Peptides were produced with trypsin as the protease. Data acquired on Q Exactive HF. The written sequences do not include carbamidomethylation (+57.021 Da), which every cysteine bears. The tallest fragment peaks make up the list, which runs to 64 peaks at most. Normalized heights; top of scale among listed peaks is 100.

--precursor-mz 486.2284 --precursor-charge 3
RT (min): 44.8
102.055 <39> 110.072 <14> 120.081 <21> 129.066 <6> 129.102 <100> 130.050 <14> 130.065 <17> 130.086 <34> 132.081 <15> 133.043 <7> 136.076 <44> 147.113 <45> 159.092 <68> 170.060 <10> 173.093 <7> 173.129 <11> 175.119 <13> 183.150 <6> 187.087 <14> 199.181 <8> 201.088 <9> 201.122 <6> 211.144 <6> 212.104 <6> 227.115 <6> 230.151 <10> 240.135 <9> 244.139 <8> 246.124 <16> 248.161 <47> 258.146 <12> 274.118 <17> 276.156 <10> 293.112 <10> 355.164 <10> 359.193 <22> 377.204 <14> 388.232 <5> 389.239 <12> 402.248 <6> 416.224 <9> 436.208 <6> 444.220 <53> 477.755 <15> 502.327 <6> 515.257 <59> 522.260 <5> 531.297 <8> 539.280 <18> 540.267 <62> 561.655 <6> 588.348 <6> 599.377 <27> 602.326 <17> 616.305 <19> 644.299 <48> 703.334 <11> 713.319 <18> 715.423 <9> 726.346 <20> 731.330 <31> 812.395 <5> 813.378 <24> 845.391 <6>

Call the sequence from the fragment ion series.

The precursor, m/z 486.2284 with charge state 3+, has neutral mass 1455.663 Da.

For the y series, read from the C-terminus and start from water plus a proton (19.018):
y1 147.113: +128.095 = K
y2 248.161: +101.048 = T
y3 377.204: +129.043 = a mass that would fit E
y4 540.267: +163.063 = Y
y5 726.346: +186.079 = W
y6 813.378: +87.032 = S
Subtracting the last y ion from MH+: 643.29 = an unresolved gap

Series: b; read from: N-terminus; start: a proton (1.007):
b2 244.139: +243.132 = a gap that fits D + K, or R + S (order open)
b4 444.220: +200.081 = a gap that fits A + E (order open)
b5 515.257: +71.037 = A
b6 644.299: +129.042 = E
b7 731.330: +87.031 = S

What the steps support is <gap 243.132><gap 200.081>AESWY<gap 129.043>TK; they leave the rest open.

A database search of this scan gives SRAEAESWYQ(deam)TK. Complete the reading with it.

243.132: SR, 243.133 by calculation
200.081: AE, 200.080 by calculation
129.043: Q(deam), 129.043 by calculation
Peptide mass: 1455.663 Da (calculated).

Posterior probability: 99%
Fragment matches: 102.055 -> imm E | 129.102 -> y1-H2O+ | 130.086 -> y1-NH3+ | 136.076 -> imm Y | 147.113 -> y1+ | 159.092 -> imm W | 173.093 -> internal-AE-CO | 201.088 -> internal-AE | 227.115 -> b2-NH3+ | 230.151 -> y2-H2O+ | 244.139 -> b2+ | 246.124 -> internal-SW-CO | 248.161 -> y2+ | 274.118 -> internal-SW | 293.112 -> internal-YQ(deam) | 355.164 -> y5-NH3++ | 359.193 -> y3-H2O+ | 377.204 -> y3+ | 416.224 -> a4+ | 444.220 -> b4+ | 515.257 -> b5+ | 522.260 -> y4-H2O+ | 540.267 -> y4+ | 616.305 -> a6+ | 644.299 -> b6+ | 703.334 -> a7+ | 713.319 -> b7-H2O+ | 726.346 -> y5+ | 731.330 -> b7+ | 813.378 -> y6+